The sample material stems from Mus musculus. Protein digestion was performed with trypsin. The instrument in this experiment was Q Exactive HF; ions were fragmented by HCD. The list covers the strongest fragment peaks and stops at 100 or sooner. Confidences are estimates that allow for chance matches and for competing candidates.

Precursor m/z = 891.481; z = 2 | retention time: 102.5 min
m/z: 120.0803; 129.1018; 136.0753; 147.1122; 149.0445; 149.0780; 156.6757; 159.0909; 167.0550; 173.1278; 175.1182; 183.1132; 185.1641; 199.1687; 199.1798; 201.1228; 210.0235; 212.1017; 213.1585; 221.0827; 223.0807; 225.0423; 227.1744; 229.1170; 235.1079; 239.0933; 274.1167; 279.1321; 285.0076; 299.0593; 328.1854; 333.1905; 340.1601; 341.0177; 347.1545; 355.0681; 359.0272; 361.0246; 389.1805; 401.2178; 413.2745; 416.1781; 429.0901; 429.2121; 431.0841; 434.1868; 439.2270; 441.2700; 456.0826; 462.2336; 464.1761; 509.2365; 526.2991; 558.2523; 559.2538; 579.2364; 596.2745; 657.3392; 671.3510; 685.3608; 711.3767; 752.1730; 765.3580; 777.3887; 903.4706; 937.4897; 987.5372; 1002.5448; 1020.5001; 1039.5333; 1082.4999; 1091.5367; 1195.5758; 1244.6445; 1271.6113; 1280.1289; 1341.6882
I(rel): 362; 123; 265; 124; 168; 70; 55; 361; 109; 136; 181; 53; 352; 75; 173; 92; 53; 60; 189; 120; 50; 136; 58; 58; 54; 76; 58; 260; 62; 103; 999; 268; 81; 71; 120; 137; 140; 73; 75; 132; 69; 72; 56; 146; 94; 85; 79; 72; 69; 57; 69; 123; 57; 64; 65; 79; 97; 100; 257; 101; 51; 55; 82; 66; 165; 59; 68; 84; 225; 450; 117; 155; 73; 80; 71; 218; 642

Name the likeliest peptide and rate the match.
1. VIDLPGGGAVFVMEHLK (very strong)

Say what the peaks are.
147.11 = y1, 526.30 = y4, 657.34 = y5, 903.47 = y7, 1002.54 = y8, 1244.64 = y12, 1341.69 = y13, 671.35 = y13++, 213.16 = b2, 328.19 = b3, 441.27 = b4, 129.10 = y1-H2O, 185.16 = a2, 413.27 = a4, 212.10 = PGG internal, 340.16 = PGGGA internal, 439.23 = PGGGAV internal, 120.08 = Imm-F

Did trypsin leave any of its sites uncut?
None were missed.

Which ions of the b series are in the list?
b2, b3 and b4.

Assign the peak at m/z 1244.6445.
The ion observed at m/z 1244.6445 is y12. It represents the last 12 residues (GGGAVFVMEHLK), charge 1+.